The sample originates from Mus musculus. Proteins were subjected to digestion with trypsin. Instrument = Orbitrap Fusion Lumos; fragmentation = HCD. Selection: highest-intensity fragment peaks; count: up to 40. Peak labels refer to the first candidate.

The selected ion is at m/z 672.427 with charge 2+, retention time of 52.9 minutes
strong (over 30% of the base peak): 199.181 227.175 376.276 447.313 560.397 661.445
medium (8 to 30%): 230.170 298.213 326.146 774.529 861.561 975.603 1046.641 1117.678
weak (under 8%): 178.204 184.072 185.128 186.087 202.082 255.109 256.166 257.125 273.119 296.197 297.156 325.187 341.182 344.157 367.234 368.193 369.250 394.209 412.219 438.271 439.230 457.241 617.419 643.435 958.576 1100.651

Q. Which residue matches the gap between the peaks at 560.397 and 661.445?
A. Peak-to-peak difference 101.048; matches threonine (T), residue mass 101.048.

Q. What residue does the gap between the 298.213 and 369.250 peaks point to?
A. The peaks are 71.037 apart, matching alanine (A) with residue mass 71.037.

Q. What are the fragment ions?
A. 661.45 -> y4; 447.31 -> y2; 376.28 -> y1; 199.18 -> a2; 560.40 -> y3; 227.18 -> b2; 774.53 -> y5; 861.56 -> y6; 298.21 -> b3; 975.60 -> y7; 230.17 -> cleaved tag; 1117.68 -> y9; 1046.64 -> y8; 255.11 -> ANS-H2O internal; 344.16 -> AANS internal; 257.13 -> AAN internal; 1100.65 -> y9-NH3; 185.13 -> IA internal; 958.58 -> y7-NH3; 256.17 -> IAA internal; 202.08 -> NS internal; 369.25 -> b4; 186.09 -> AN internal; 273.12 -> ANS internal; 184.07 -> NS-H2O internal; 643.44 -> y4-H2O

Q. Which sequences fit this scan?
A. IIAANSITLAK[TMT6plex] (99%)

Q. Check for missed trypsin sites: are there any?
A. Count: 0.

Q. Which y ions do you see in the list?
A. y1, y2, y3, y4, y5, y6, y7, y8 and y9.